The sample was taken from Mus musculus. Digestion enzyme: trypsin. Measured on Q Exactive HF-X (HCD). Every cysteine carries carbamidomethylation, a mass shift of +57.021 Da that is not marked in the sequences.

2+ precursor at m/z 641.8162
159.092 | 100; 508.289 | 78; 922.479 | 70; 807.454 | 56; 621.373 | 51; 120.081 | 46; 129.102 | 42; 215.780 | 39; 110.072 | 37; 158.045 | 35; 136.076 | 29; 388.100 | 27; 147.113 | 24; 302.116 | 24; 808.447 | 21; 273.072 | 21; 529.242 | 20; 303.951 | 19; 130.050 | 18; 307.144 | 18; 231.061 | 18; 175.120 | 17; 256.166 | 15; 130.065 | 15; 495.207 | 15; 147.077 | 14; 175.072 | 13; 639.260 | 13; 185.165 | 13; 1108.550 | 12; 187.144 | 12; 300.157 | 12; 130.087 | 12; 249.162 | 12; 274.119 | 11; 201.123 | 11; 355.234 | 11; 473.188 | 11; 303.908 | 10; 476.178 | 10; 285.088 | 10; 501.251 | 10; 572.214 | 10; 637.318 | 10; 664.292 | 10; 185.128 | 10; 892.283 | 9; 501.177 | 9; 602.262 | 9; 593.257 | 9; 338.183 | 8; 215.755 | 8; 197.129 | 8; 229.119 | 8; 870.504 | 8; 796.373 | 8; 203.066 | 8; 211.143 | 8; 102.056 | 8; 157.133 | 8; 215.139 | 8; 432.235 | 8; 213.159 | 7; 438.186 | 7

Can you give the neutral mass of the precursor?
1281.618 Da, i.e. (m/z − 1.00728) × 2.

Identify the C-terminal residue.
R, arginine.

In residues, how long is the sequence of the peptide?
10 residues.

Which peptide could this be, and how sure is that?
SSWDWIGLYR
Conf.: very strong

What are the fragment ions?
136.076 Y immonium; 147.077 a2; 159.092 W immonium; 175.072 b2; 175.120 y1; 338.183 y2; 476.178 b4; 508.289 y4; 621.373 y5; 807.454 y6; 922.479 y7; 1108.550 y8

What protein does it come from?
Phosphatidylinositol 4,5-bisphosphate 5-phosphatase A (Inpp5j, P59644), residues 765 to 774.

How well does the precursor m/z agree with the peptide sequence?
Theoretical m/z = 641.8144, thus error = +2.8 ppm.

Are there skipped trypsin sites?
Zero missed sites.